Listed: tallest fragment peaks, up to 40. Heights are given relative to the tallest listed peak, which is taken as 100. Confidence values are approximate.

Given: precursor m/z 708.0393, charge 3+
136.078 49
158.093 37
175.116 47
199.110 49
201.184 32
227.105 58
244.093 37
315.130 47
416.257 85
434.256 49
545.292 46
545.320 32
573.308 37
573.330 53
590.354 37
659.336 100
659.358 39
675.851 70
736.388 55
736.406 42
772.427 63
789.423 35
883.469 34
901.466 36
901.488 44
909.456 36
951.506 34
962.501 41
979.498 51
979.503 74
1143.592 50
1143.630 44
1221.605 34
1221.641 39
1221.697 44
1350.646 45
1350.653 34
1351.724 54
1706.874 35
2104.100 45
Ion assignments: y1 = 175.116, y4 = 416.257, y5 = 545.292, y6 = 659.336, y7 = 772.427, y8 = 901.466, y10 = 1143.592, b1 = 434.256, b2 = 590.354, b5 = 979.503, b7 = 1221.641, b8 = 1350.653, b8 2+ = 675.851, b10 2+ = 789.423, b11 = 1706.874, y1-NH3 = 158.093, y8-H2O = 883.469, y12-H2O = 1351.724, b2-NH3 = 573.330, b3-NH3 = 736.388, b5-NH3 = 962.501, a5 = 951.506, internal PE-CO = 199.110, internal PE = 227.105, internal NE = 244.093, internal NEA = 315.130, imm(Y) = 136.078
Top candidate: [iTRAQ8plex]-ERYPELEEINEALGR
Probability: 0.99
Modifications: an iTRAQ 8-plex tag on the N-terminus; Elemental formula: C85[13C]7H148N25[15N]O31; Calculated mass: 2121.1009 Da; Intensity explained: 72%; Cleavages seen: 9 of 14; Source protein: Indolepyruvate oxidoreductase subunit B (TEU_00955, A0A097QRC0); Taxon: Thermococcus eurythermalis; Neutral mass: 2121.096 Da; Residues whose order the peaks leave open: Y3-E5, L6-E7, A12-G14

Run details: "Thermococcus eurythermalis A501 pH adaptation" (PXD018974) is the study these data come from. Biological source: Thermococcus eurythermalis. Sample conditions: strain: A501; material: cells; medium: Thermococcales rich medium; time: mid-exponential phase; mixed conditions: pH 4, pH 7 (control), pH 9; genome: CP008887-CP008888. The peptides result from digestion with trypsin. Instrument used: TripleTOF 5600.